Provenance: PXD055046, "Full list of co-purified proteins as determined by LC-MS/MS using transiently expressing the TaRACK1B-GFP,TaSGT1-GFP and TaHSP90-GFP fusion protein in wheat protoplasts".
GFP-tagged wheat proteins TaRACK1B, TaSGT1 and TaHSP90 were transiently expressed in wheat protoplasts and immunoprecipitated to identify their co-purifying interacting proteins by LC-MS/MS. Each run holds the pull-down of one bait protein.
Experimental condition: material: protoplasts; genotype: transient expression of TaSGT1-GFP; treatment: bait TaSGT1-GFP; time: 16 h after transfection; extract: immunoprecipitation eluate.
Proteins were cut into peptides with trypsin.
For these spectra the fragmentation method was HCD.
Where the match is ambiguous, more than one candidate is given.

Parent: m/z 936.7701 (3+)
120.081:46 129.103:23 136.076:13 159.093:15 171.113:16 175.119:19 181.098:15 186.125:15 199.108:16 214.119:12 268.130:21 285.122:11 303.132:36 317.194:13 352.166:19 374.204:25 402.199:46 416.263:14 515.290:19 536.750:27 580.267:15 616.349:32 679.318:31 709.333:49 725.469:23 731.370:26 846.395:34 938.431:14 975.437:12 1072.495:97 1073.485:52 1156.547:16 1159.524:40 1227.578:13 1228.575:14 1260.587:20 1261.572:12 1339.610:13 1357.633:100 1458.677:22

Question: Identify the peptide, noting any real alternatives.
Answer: STNVLYGADWGSVTPTSPEDDAEVAAR (prob. 0.99)

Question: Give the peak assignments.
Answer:
- y_1, 175.119
- y_3, 317.194
- y_4, 416.263
- y_6, 616.349
- y_7, 731.370
- y_8, 846.395
- y_9, 975.437
- y_10, 1072.495
- y_10^2, 536.750
- y_11, 1159.524
- y_11^2, 580.267
- y_12, 1260.587
- y_13, 1357.633
- y_13^2, 679.318
- y_14, 1458.677
- b_3, 303.132
- b_4, 402.199
- b_5, 515.290
- y_13-H2O, 1339.610
- b_3-H2O, 285.122
- a_4, 374.204
- int. VA, 171.113
- int. TP-H2O, 181.098
- int. NV-CO, 186.125
- int. TP, 199.108
- int. NV, 214.119
- immonium Y, 136.076
- immonium W, 159.093